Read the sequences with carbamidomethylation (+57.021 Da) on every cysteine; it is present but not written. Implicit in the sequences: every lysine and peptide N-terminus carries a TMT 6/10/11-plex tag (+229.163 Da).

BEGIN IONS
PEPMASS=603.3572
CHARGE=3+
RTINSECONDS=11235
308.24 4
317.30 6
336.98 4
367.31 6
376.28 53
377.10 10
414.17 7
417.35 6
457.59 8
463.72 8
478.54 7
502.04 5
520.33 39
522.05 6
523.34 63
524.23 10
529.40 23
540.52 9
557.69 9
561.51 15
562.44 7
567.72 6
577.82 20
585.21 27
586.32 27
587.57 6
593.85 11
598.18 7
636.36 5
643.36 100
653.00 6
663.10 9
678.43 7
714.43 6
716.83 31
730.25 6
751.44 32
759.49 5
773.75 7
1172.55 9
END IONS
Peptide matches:
  AITAQETIDLFK (high, 99%)
Chemical formula: C77[13C]8H140N16[15N]2O24
Error: +0.0 ppm
Explained intensity: 66%
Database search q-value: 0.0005
From protein: NAD(P) transhydrogenase, mitochondrial (PAPYR_8461, B0F474)
Protein positions: 328-339
Protein's organism: Paratrimastix pyriformis
Observed mass: 1807.050 Da
Residues the ladder does not order: A1-I2, T3-Q5, E6-I8
Peak assignments:
| m/z | ion |
|---|---|
| 376.28 | y1 |
| 523.34 | y2 |
| 636.36 | y3 |
| 751.44 | y4 |
| 414.17 | b2 |
| 714.43 | b5 |
| 529.40 | b8 2+ |
| 1172.55 | b9 |
| 643.36 | b10 2+ |
| 716.83 | b11 2+ |
| 463.72 | b7-H2O 2+ |
| 520.33 | b8-H2O 2+ |
| 577.82 | b9-H2O 2+ |
| 377.10 | y1 M+1 |
| 524.23 | y2 M+1 |

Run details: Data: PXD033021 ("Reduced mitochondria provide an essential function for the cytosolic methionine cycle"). Source organism: Paratrimastix pyriformis. Sample conditions: material: cells; tmt channels: differential centrifugation subcellular fractions (LOPIT). The protease used was trypsin. The peptide ions were fragmented by CID; the mass spectrometer was Orbitrap Fusion. Fragment m/z values are accurate only to about 0.5.